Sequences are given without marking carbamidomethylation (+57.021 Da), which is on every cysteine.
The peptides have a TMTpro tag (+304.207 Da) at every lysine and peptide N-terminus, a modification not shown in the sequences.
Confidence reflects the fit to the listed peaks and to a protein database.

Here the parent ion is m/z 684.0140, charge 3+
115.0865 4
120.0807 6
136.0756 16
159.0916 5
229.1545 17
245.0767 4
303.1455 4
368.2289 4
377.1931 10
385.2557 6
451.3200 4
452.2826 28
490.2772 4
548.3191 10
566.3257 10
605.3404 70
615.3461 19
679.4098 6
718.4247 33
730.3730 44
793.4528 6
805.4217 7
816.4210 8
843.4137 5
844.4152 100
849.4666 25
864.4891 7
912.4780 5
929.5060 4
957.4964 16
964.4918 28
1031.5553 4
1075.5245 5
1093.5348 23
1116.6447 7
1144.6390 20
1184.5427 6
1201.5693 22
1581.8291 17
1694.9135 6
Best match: FYDNIEDMIGYRPL - near certain, 99%
Formula: C88[13C]7H141N19[15N]2O27S; Theoretical neutral mass: 2049.0202 Da; Precursor mass error: -0.0 ppm; Bonds covered: 12 of 13; Neutral mass: 2049.020 Da; Order not shown by the fragments: P13-L14
Matched peaks: 229.1545 (y2); 385.2557 (y3); 548.3191 (y4); 605.3404 (y5); 718.4247 (y6); 849.4666 (y7); 964.4918 (y8); 1093.5348 (y9); 452.2826 (b1); 615.3461 (b2); 730.3730 (b3); 844.4152 (b4); 957.4964 (b5); 1201.5693 (b7); 368.2289 (y3-NH3); 1075.5245 (y9-H2O); 1184.5427 (b7-NH3); 816.4210 (a4); 929.5060 (a5); 245.0767 (ED internal); 377.1931 (GYR internal); 490.2772 (IGYR internal); 120.0807 (immonium F); 136.0756 (immonium Y)

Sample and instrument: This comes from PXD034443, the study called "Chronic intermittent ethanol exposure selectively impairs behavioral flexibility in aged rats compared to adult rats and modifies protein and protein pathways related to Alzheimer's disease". The sample is from Rattus norvegicus. The sample: material: hippocampus; time: aged (70 weeks old at start); tmt mix: ethanol gavage and water gavage rats; fraction: 4. Peptides were generated by digestion with trypsin. Note that the instrument was Q Exactive HF.